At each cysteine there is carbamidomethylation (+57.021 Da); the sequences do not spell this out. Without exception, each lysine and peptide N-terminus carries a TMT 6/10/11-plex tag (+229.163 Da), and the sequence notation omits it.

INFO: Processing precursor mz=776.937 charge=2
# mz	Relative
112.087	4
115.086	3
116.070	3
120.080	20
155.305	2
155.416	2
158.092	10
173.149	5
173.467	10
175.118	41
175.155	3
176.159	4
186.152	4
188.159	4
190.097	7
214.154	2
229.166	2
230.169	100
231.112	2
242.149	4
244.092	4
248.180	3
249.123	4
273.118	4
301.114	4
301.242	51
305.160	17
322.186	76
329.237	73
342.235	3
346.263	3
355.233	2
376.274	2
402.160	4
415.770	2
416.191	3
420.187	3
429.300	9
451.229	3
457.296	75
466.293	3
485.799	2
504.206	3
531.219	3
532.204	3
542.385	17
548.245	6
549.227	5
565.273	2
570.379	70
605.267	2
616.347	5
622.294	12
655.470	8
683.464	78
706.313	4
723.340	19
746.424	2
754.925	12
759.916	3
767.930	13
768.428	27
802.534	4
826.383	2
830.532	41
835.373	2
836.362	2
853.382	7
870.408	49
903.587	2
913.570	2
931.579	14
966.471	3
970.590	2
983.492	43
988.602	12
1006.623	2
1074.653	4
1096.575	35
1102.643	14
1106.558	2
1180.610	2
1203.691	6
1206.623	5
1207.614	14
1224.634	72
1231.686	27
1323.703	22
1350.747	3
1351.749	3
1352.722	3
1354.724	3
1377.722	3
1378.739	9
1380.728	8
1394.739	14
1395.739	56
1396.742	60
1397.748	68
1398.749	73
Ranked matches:
#1 VQLIFTGNEFR (99%)
Backbone bonds with an ion: 10 of 10
Ions assigned: {"y1 +R": 175.118, "y2 +F": 322.186, "y3 +E": 451.229, "y4 +N": 565.273, "y5 +G": 622.294, "y6 +T": 723.340, "y7 +F": 870.408, "y8 +I": 983.492, "y9 +L": 1096.575, "y10 +Q": 1224.634, "b1 +V": 329.237, "b2 +Q": 457.296, "b3 +L": 570.379, "b4 +I": 683.464, "b5 +F": 830.532, "b6 +T": 931.579, "b7 +G": 988.602, "b8 +N": 1102.643, "b9 +E": 1231.686, "y1-NH3": 158.092, "y2-NH3": 305.160, "y4-NH3": 548.245, "y5-NH3": 605.267, "y6-NH3": 706.313, "y7-NH3": 853.382, "y8-NH3": 966.471, "y10-H2O": 1206.623, "y10-NH3": 1207.614, "b6-H2O": 913.570, "b7-H2O": 970.590, "a1": 301.242, "a2": 429.300, "a3": 542.385, "a4": 655.470, "a5": 802.534, "a6": 903.587, "a8": 1074.653, "a9": 1203.691, "precursor-H2O 2+": 767.930, "precursor-NH3 2+": 768.428, "int QL-CO": 214.154, "int FT-H2O": 231.112, "int QL": 242.149, "int NE": 244.092, "int FT": 249.123, "int TGN": 273.118, "int GNE": 301.114, "int QLI": 355.233, "int TGNE": 402.160, "int FTGN": 420.187, "immonium R-NH3": 112.087, "immonium F": 120.080, "tag ion": 230.169}

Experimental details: The sample was taken from Thermochaetoides thermophila. Conditions of this sample: strain: CGMCC 3.17990; material: mycelium; medium: CCM medium; time: 3 days growth; temperature: 30, 50 and 55 °C mixed in one TMT set; fraction: 7. Digestion was done with trypsin. Instrument: Q Exactive Plus; fragmentation: HCD.